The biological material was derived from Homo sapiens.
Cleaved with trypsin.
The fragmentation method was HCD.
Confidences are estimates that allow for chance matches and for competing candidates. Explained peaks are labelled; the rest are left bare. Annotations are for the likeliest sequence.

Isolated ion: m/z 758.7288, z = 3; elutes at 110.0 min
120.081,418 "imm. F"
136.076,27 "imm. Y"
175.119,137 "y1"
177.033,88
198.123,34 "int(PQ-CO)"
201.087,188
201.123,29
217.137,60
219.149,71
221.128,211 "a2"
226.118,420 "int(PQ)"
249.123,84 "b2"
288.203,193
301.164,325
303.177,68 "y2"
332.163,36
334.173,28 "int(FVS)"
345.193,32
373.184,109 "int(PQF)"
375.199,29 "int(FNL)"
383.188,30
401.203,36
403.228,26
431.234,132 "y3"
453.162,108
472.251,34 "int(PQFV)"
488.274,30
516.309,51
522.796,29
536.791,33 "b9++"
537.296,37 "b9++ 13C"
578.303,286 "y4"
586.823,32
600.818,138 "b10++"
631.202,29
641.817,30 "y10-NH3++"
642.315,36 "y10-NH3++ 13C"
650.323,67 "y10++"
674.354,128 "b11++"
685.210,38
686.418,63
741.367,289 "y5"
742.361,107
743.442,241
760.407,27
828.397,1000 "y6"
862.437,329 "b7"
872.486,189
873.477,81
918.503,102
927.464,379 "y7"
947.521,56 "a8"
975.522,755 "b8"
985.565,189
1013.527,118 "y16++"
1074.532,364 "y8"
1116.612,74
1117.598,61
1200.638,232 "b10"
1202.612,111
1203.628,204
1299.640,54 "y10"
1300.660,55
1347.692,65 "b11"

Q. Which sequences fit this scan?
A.
1. TFNLRTELPQFVSYFQQR, 99%

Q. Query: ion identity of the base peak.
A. The ion observed at m/z 828.397 is y6. It represents the last 6 residues (SYFQQR), charge 1+.

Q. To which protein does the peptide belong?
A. Tubulin--tyrosine ligase-like protein 12 (TTLL12, Q14166), residues 390 to 407.